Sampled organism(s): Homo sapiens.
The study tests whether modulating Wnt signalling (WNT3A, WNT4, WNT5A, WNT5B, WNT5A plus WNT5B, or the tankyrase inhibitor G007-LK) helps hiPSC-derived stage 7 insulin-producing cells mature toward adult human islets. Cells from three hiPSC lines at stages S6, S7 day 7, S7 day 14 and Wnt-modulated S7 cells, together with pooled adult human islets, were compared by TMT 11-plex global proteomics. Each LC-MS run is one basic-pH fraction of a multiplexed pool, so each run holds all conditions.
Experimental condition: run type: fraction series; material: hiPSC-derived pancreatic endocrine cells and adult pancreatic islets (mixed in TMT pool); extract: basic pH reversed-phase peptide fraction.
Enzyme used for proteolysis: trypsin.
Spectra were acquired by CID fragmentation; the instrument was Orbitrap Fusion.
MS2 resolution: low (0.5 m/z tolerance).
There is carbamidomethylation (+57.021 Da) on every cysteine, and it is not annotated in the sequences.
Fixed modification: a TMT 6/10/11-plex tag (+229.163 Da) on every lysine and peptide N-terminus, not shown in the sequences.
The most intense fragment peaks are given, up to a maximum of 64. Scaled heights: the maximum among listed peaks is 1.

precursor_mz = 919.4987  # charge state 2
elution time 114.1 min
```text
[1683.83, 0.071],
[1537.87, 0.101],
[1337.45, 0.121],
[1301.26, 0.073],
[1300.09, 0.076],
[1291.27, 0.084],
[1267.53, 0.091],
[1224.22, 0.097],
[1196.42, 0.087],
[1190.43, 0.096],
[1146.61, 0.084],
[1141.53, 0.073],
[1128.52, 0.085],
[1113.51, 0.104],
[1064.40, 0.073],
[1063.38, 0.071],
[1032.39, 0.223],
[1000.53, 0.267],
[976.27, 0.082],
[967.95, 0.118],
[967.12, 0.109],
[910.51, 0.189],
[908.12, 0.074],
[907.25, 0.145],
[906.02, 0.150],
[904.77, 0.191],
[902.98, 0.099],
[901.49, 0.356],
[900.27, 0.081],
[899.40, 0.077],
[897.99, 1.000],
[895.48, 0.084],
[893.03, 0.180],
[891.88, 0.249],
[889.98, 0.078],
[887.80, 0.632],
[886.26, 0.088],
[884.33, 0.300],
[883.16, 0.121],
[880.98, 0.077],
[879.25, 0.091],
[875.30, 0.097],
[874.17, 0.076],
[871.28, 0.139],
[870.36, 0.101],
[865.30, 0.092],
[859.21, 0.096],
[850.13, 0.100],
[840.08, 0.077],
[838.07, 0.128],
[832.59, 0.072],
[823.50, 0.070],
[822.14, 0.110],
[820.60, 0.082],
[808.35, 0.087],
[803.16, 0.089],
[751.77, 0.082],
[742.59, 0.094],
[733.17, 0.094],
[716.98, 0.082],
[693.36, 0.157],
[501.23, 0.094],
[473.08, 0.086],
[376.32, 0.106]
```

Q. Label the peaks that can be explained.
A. 473.08 [a3]; 501.23 [b3]; 838.07 [y7]; 871.28 [b6]; 910.51 [parent-18^2+]; 967.12 [y8]; 1000.53 [b7]; 1113.51 [b8]; 1196.42 [b9-18]; 1224.22 [y10]; 1337.45 [y11]; 1537.87 [y13]

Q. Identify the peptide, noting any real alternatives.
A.
#1 ASILQEELTTYQGR, probability 0.99

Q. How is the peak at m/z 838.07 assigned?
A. It is y7 at m/z 838.07: the last 7 residues (LTTYQGR), charge 1+.